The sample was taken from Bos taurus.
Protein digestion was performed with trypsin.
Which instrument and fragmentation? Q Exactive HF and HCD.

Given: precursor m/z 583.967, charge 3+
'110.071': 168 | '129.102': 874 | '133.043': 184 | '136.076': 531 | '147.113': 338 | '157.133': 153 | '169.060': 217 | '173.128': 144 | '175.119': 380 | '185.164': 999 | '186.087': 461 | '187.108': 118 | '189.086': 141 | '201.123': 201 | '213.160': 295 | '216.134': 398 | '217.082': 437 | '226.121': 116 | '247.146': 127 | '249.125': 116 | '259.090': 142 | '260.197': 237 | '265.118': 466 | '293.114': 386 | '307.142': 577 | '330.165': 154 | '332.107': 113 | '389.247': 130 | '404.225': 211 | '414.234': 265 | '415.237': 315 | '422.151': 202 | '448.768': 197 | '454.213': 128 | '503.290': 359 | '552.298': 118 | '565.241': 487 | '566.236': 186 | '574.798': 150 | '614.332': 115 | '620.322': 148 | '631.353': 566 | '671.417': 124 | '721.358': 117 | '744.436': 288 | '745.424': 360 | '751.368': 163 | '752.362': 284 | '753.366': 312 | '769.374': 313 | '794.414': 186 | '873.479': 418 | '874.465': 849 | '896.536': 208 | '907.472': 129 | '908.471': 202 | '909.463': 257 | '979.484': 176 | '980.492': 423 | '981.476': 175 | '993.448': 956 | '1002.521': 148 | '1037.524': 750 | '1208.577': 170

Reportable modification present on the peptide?
No, nothing to report.

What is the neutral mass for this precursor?
M = (m/z − 1.00728) × 3 = 1748.879 Da.

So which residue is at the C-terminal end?
The residue is lysine (K).

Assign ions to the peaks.
y1-H2O 129.10
imm Y 136.08
y1 147.11
a2 185.16
b2 213.16
y2 260.20
internal-LSE 330.17
y4 552.30
y13++ 769.37
y8 993.45
y10 1208.58

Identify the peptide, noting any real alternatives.
VLSEISKPNDDYELK, 99%